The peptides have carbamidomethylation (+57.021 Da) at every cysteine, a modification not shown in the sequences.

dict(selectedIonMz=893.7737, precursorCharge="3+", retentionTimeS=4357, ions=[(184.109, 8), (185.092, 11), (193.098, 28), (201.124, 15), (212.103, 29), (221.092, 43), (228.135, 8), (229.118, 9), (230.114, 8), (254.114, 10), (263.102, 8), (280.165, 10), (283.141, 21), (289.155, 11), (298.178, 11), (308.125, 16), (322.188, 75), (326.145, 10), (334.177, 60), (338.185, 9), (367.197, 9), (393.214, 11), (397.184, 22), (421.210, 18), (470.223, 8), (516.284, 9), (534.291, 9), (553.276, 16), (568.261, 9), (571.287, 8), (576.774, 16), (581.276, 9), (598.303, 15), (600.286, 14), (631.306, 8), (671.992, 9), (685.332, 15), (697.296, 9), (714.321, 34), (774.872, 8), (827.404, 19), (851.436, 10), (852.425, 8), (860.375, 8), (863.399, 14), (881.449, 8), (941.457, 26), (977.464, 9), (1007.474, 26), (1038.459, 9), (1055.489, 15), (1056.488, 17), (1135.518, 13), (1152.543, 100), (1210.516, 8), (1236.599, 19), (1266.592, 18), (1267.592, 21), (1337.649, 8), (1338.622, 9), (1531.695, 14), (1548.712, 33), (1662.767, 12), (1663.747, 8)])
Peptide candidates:
1. GYIISPSLWNPNANPNNLNYDFR - 99%
Mods: none
Elemental formula: C122H175N33O36
Theoretical neutral mass: 2678.2877 Da
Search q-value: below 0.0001
Precursor neutral mass: 2678.299 Da
Order not shown by the fragments: G1-Y2, I4-S5, P6-W9, P11-A13, Y20-D21, F22-R23
What each peak is: 184.109 -> int. NP-CO, 185.092 -> int. SP, 193.098 -> a2, 201.124 -> int. IS, 212.103 -> int. NP, 221.092 -> b2, 228.135 -> int. NL, 263.102 -> int. DF, 280.165 -> int. ISP-H2O, 283.141 -> int. PNA, 298.178 -> int. ISP, 322.188 -> y2, 326.145 -> int. NPN, 334.177 -> b3, 397.184 -> int. NPNA, 516.284 -> b5-H2O, 534.291 -> b5, 553.276 -> int. PNNLN, 568.261 -> y9-NH3 2+, 576.774 -> y9 2+, 598.303 -> int. PSLWN, 600.286 -> y4, 697.296 -> y5-NH3, 714.321 -> y5, 774.872 -> y13 2+, 827.404 -> y6, 941.457 -> y7, 1038.459 -> y8-NH3, 1055.489 -> y8, 1056.488 -> y8 iso1, 1135.518 -> y9-NH3, 1152.543 -> y9, 1266.592 -> y10, 1267.592 -> y10 iso1, 1531.695 -> y13-NH3, 1548.712 -> y13, 1662.767 -> y14

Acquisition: Enzymatic digestion was performed using trypsin. Fragmentation: HCD.